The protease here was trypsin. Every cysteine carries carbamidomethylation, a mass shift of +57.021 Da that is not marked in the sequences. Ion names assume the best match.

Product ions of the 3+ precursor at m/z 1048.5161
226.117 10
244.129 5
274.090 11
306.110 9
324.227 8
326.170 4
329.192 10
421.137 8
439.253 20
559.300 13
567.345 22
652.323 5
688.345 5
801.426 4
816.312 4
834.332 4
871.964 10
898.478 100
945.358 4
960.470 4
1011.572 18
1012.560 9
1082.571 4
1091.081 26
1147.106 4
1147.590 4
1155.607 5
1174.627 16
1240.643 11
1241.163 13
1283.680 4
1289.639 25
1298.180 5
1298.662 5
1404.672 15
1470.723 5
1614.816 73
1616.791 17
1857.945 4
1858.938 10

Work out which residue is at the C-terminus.
R = arginine.

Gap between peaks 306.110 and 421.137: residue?
The gap equals 115.027 and corresponds to aspartate (D), which has a residue mass of 115.027.

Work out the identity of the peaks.
ion	m/z
int DK	244.129
b_3+	306.110
int PII	324.227
int PLD	326.170
y_3+	329.192
b_4+	421.137
int PIID	439.253
y_5+	559.300
int PIIDK	567.345
y_6+	688.345
y_7+	801.426
b_8-H2O+	816.312
b_8+	834.332
y_15++	871.964
y_8+	898.478
b_9-H2O+	945.358
y_9+	1011.572
y_19-NH3++	1082.571
y_19++	1091.081
y_20-NH3++	1147.106
y_20++	1155.607
y_10+	1174.627
y_22++	1240.643
y_11+	1289.639
y_23++	1298.180
y_12+	1404.672
y_14+	1614.816
y_16+	1857.945

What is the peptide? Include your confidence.
GM(+15.99)TDQDGLEPIIDKPLDDYLPLEMVGPR (confidence 99%)